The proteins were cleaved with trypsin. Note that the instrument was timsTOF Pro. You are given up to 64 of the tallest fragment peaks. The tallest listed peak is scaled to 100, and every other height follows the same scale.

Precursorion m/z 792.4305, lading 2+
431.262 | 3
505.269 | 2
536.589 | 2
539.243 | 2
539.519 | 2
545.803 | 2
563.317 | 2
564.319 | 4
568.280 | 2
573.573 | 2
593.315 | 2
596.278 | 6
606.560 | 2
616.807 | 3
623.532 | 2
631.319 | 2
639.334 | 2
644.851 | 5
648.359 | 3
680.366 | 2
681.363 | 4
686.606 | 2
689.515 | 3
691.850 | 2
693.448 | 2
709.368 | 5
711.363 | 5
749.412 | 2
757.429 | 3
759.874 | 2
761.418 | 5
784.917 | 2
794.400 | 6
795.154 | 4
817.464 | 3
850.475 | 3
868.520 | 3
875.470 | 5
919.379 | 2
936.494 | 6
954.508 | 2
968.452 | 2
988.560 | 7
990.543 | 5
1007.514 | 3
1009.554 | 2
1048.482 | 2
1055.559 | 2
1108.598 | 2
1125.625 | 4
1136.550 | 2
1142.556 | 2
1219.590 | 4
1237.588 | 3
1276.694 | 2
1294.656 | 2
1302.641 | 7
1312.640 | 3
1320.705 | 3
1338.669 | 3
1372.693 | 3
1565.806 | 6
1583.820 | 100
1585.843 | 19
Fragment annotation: 648.359 = y(6) | 875.470 = y(8) | 988.560 = y(9) | 1125.625 = y(10) | 563.317 = y(10)^2 | 644.851 = y(11)^2 | 680.366 = y(12)^2 | 596.278 = b(5) | 709.368 = b(6) | 936.494 = b(8) | 1007.514 = b(9) | 1338.669 = b(12) | 631.319 = y(6)-NH3 | 1108.598 = y(10)-NH3 | 1219.590 = b(11)-H2O
Peptide candidates:
#1 [Gln->pyro-Glu]-QIAYHLNIAETTVK | confident
Mods: cyclisation to pyroglutamate on the N-terminus
Formula: C72H114N18O22
Precursor mass error: +6.9 ppm
Intensity explained: 19%
Bond coverage: 8 of 13
Neutral mass: 1582.846 Da